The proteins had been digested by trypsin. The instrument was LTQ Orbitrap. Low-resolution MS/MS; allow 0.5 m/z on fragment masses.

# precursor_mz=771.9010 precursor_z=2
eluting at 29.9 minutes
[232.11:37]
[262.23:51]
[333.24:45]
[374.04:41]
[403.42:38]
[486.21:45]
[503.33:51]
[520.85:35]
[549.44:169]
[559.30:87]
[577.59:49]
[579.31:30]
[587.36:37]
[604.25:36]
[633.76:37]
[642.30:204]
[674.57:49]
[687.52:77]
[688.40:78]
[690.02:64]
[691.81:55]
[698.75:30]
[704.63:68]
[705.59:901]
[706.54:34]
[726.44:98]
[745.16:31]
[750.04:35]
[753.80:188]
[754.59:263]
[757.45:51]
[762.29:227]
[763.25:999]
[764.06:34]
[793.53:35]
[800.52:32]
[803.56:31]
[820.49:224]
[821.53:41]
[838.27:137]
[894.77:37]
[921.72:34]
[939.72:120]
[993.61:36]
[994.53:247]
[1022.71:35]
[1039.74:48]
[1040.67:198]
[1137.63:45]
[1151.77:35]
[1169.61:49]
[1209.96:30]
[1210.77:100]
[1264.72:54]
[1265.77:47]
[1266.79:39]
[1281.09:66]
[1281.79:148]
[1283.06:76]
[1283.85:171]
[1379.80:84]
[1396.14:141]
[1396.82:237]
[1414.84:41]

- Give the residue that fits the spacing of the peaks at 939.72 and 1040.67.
  The gap amounts to 100.95; the matching residue is threonine (T) at residue mass 101.05.

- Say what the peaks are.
  549.44 [y5], 939.72 [y8 +LDR(+6.02)], 1040.67 [y9 +T], 1283.85 [y11 +NE], 642.30 [y11(2+)], 503.33 [b4], 604.25 [b5 +T], 994.53 [b8 +LDR(+6.02)], 921.72 [y8-H2O], 1022.71 [y9-H2O], 1151.77 [y10-H2O], 486.21 [b4-NH3], 587.36 [b5-NH3], 232.11 [a2], 763.25 [p-H2O(2+)]

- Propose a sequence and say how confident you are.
  * C(+57.02)VNETLDR(+6.02)PLADK(+6.02) (very high, 99%)

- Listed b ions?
  b4, b5 and b8.

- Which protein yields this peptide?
  rDNA transcriptional regulator POL5 (POL5, P39985), residues 894 to 906.

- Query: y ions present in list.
  y5, y8, y9 and y11.